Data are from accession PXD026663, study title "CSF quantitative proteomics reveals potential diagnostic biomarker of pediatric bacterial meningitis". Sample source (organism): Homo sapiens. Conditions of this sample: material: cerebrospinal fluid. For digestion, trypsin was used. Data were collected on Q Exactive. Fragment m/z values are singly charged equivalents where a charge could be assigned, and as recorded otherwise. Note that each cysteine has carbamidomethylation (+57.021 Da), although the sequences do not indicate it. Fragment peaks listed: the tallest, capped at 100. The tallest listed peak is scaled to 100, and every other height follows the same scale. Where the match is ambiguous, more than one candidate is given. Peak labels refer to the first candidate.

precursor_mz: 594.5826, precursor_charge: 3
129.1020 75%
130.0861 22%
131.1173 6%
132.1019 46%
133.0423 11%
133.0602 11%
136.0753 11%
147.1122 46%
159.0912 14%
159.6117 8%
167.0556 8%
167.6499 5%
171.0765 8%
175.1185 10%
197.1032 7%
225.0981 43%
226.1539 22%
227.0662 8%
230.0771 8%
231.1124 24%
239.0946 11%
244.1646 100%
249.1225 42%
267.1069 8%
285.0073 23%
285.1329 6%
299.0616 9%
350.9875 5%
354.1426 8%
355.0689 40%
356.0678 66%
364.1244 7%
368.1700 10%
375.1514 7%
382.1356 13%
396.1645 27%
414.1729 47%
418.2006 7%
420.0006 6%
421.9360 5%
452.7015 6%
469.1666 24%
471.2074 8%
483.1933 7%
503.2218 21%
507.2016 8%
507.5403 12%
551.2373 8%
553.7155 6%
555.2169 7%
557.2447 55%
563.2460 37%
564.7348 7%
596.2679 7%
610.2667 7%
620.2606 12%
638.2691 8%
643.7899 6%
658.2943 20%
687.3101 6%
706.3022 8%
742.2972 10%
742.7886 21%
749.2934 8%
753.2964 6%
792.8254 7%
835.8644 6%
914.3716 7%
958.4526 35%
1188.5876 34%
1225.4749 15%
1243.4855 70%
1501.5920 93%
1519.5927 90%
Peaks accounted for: 132.1019 is y1; 414.1729 is b3; 638.2691 is b5; 914.3716 is b7; 1519.5927 is b12; 396.1645 is b3-H2O; 483.1933 is b4-H2O; 620.2606 is b5-H2O; 749.2934 is b6-H2O; 375.1514 is b6-H2O^2+; 1501.5920 is b12-H2O; 249.1225 is a2; 610.2667 is a5; 364.1244 is internal HED-H2O; 382.1356 is internal HED; 469.1666 is internal SHED; 551.2373 is internal HEFH
What it could be:
#1 EFHSHEFHSHEDML, likely